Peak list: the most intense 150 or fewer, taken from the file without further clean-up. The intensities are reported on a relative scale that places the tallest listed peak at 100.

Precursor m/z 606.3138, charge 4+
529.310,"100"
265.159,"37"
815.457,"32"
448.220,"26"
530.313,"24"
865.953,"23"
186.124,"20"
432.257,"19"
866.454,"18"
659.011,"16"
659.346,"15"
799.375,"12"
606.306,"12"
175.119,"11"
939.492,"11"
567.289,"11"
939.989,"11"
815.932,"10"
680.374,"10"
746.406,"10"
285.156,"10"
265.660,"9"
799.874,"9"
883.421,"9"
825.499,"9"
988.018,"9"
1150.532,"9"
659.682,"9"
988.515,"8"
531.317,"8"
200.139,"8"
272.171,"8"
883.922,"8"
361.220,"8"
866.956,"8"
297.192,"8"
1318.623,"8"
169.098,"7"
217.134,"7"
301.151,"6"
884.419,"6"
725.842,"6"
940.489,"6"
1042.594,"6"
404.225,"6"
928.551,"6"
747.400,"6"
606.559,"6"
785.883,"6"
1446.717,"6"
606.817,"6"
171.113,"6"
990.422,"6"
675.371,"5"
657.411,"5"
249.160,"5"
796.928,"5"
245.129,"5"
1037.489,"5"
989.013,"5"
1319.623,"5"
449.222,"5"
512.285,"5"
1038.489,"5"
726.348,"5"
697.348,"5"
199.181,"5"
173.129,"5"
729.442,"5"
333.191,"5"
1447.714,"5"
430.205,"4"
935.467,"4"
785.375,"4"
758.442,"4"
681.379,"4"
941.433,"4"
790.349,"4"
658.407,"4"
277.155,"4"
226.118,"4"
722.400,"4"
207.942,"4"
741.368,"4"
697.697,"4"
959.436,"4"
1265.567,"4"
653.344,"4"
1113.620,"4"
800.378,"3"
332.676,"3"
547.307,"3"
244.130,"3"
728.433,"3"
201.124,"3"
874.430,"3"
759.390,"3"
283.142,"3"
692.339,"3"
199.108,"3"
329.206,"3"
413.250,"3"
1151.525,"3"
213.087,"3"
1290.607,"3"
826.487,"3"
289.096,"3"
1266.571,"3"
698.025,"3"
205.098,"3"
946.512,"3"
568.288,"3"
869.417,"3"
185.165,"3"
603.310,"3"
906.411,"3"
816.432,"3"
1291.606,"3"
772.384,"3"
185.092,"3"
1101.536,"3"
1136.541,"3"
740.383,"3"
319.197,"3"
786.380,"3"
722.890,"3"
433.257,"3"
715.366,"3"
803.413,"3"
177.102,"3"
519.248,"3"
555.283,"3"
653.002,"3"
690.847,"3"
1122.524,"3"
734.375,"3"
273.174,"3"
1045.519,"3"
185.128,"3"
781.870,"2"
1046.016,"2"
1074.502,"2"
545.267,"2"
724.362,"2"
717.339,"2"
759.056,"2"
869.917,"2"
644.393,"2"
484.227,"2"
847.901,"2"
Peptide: FGKDPFTGEERWFPAKPASVR (firm)
Modified residues: none; Molecular formula: C113H164N30O30; Matched intensity: 58%; Bond coverage: 15 of 20; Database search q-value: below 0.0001
Fragment matches:
| m/z | ion |
|---|---|
| 175.119 | y1 +R |
| 361.220 | y3 +SV |
| 432.257 | y4 +A |
| 529.310 | y5 +P |
| 265.159 | y5++ |
| 657.411 | y6 +K |
| 329.206 | y6++ |
| 825.499 | y8 +PA |
| 413.250 | y8++ |
| 722.400 | y12++ |
| 865.953 | y15++ +TGE |
| 939.492 | y16++ +F |
| 988.018 | y17++ +P |
| 659.011 | y17+++ |
| 1045.519 | y18++ +D |
| 697.348 | y18+++ |
| 759.056 | y20+++ +GK |
| 205.098 | b2 +FG |
| 333.191 | b3 +K |
| 448.220 | b4 +D |
| 545.267 | b5 +P |
| 692.339 | b6 +F |
| 725.842 | b12++ |
| 484.227 | b12+++ |
| 799.375 | b13++ +F |
| 847.901 | b14++ +P |
| 883.421 | b15++ +A |
| 512.285 | y5-NH3 |
| 430.205 | b4-H2O |
| 177.102 | a2 |
| 169.098 | internal PA |
| 185.092 | internal DP-CO |
| 186.124 | internal GK |
| 200.139 | internal AK |
| 213.087 | internal DP |
| 217.134 | internal PF-CO |
| 244.130 | internal KD |
| 245.129 | internal PF |
| 297.192 | internal PAK |
| 301.151 | internal GKD |
| 265.660 | y5++ 13C |
| 433.257 | y4 13C |
| 449.222 | b4 13C |
| 530.313 | y5 13C |
| 659.346 | y17+++ 13C |
| 659.682 | y17+++ 13C2 |
| 726.348 | b12++ 13C |
| 759.390 | y20+++ 13C |
| 799.874 | b13++ 13C |
| 800.378 | b13++ 13C2 |
| 866.454 | y15++ 13C |
| 866.956 | y15++ 13C2 |
| 883.922 | b15++ 13C |
| 884.419 | b15++ 13C2 |
| 939.989 | y16++ 13C |
| 940.489 | y16++ 13C2 |
| 988.515 | y17++ 13C |
| 989.013 | y17++ 13C2 |
| 1046.016 | y18++ 13C |
Another precursor seems to contribute: VANLGNLGDIVK, charge 2, m/z 606.85; its peaks: b2 171.113, b3 285.156, y5 531.317, y7 758.442, y9 928.551, y10 1042.594, y11 1113.620

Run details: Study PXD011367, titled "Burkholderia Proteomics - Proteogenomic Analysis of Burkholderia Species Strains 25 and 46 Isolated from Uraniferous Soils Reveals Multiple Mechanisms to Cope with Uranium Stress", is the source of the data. Taxonomy: Burkholderia sp. H5.7(2011). Recorded for this sample: strain: SRS-46; genome: SAMN08567954; material: cells; treatment: untreated (no uranium); dose: 0 µM uranium; time: 1 day; medium: 4 M medium with 0.04% yeast extract. Proteolysis: trypsin. The instrument in this experiment was Q Exactive.